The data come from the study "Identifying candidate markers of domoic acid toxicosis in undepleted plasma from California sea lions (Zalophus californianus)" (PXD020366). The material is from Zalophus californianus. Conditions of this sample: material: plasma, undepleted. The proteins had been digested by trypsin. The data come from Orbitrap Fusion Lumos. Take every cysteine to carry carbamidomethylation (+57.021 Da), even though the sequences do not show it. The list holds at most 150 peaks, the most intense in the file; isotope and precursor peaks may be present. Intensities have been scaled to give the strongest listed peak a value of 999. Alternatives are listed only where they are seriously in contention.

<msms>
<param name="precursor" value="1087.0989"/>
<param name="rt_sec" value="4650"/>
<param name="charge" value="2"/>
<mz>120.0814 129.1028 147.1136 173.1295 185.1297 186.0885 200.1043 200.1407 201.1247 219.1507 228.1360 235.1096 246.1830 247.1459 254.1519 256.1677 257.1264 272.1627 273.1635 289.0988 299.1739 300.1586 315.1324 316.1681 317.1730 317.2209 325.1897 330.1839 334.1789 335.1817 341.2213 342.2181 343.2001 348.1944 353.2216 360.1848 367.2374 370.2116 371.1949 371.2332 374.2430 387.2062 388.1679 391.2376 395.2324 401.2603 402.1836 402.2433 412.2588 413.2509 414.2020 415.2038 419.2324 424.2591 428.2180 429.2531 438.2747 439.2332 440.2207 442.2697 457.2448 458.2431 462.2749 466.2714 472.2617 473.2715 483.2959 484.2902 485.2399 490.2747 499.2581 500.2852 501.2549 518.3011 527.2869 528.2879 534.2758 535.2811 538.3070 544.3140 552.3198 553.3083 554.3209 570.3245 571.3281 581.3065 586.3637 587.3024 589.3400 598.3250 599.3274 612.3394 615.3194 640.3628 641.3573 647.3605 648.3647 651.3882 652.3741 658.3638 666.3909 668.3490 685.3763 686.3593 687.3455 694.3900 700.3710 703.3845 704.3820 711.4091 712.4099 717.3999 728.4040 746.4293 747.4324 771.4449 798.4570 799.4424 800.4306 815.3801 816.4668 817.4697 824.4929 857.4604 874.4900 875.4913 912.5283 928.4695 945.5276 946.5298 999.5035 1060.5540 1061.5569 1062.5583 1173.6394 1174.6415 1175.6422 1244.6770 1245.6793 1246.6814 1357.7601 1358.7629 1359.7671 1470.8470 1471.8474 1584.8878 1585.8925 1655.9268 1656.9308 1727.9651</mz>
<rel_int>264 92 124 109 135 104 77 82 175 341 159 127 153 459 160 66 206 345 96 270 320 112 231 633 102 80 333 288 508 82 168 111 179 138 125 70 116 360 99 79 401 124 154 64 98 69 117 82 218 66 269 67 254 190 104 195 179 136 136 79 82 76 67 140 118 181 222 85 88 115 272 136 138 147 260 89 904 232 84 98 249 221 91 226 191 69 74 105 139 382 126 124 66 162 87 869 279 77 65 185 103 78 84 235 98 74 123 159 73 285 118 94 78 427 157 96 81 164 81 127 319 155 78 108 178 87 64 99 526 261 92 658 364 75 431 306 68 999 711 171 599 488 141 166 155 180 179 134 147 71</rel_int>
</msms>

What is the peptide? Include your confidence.
1. VFSLAANLIAIDAQVLCGAVK 0.90

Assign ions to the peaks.
120.08 imm(F) | 129.10 y1-H2O | 147.11 y1 | 173.13 SL-CO internal | 185.13 LA internal | 186.09 AN internal | 200.10 AQ internal | 200.14 NL-CO internal | 201.12 SL internal | 219.15 a2 | 228.14 NL internal | 235.11 FS internal | 246.18 y2 | 247.15 b2 | 254.15 SLA-H2O internal | 256.17 LAA internal | 257.13 AAN internal | 272.16 SLA internal | 273.16 SLA internal 13C | 289.10 CGA internal | 299.17 ANL internal | 300.16 AID internal | 315.13 DAQ internal | 316.17 b3-H2O | 317.17 b3-H2O 13C | 317.22 y3 | 330.18 FSL-H2O internal | 334.18 b3 | 335.18 b3 13C | 341.22 NLI internal | 343.20 SLAA internal | 348.19 FSL internal | 370.21 LAAN internal | 371.19 AIDA internal | 374.24 y4 | 388.17 CGAV internal | 402.18 LCGA internal | 412.26 ANLI internal | 414.20 DAQV internal | 415.20 DAQV internal 13C | 419.23 FSLA internal | 428.22 IDAQ internal | 429.25 b4-H2O | 501.25 QVLC internal | 518.30 b5 | 534.28 y5 | 535.28 y5 13C | 589.34 b6 | 647.36 y6 | 648.36 y6 13C | 685.38 b7-H2O | 686.36 b7-NH3 | 703.38 b7 | 704.38 b7 13C | 746.43 y7 | 747.43 y7 13C | 798.46 b8-H2O | 799.44 b8-NH3 | 816.47 b8 | 817.47 b8 13C | 857.46 y8-NH3 | 874.49 y8 | 875.49 y8 13C | 912.53 b9-NH3 | 945.53 y9 | 946.53 y9 13C | 1060.55 y10 | 1061.56 y10 13C | 1062.56 y10 13C2 | 1173.64 y11 | 1174.64 y11 13C | 1175.64 y11 13C2 | 1244.68 y12 | 1245.68 y12 13C | 1246.68 y12 13C2 | 1357.76 y13 | 1358.76 y13 13C | 1359.77 y13 13C2 | 1470.85 y14 | 1471.85 y14 13C | 1584.89 y15 | 1585.89 y15 13C | 1655.93 y16 | 1656.93 y16 13C

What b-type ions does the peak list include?
b2, b3, b5, b6, b7 and b8.

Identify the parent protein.
Complement C3 (C3, A0A6J2C6Z1), residues 1084 to 1104.

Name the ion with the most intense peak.
Peak at m/z 1244.6770, assigned y12: the last 12 residues (AIDAQVLCGAVK), charge 1+.

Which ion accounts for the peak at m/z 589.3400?
m/z 589.3400 is assigned as b6, that is, the first 6 residues (VFSLAA), charge 1+.